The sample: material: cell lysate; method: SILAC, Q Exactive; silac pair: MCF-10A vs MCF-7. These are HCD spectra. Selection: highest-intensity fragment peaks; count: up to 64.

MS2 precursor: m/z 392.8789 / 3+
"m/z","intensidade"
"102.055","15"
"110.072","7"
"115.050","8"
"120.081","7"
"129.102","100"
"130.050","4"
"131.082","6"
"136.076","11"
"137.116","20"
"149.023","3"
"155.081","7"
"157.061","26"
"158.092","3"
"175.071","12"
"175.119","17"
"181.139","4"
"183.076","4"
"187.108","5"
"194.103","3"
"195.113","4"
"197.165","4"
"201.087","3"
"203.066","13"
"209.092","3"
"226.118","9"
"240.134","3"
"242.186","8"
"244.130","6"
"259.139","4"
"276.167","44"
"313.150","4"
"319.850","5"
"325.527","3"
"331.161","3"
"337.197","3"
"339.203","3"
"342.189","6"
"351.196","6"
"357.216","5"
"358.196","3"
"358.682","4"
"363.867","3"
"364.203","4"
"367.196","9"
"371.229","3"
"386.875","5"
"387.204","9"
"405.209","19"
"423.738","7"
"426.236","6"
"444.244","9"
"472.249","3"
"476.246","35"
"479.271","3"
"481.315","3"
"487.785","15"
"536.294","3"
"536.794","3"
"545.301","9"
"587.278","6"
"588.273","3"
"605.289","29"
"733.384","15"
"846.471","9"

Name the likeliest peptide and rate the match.
SDKLKEAETR [confident]

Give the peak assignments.
y1 +R (175.119), y2 +T (276.167), y3 +E (405.209), y4 +A (476.246), y5 +E (605.289), y6 +K (733.384), y6 2+ (367.196), y7 +L (846.471), y7 2+ (423.738), y8 2+ +K (487.785), y8 3+ (325.527), y9 2+ +D (545.301), y9 3+ (363.867), b2 +SD (203.066), b3 +K (331.161), b4 +L (444.244), b6 2+ +KE (351.196), y1-NH3 (158.092), y2-NH3 (259.139), y3-H2O 2+ (194.103), y5-H2O (587.278), y6-NH3 2+ (358.682), y8-NH3 2+ (479.271), y9-H2O 2+ (536.294), b3-H2O (313.150), b4-H2O (426.236), b6-H2O 2+ (342.189), a2 (175.071), precursor-H2O 3+ (386.875), precursor-NH3 3+ (387.204), int. EA-H2O (183.076), int. EA (201.087), int. KL (242.186), int. DK (244.130), int. DKL (357.216), int. LKE (371.229), immonium E (102.055), y9-H2O 2+ M+1 (536.794)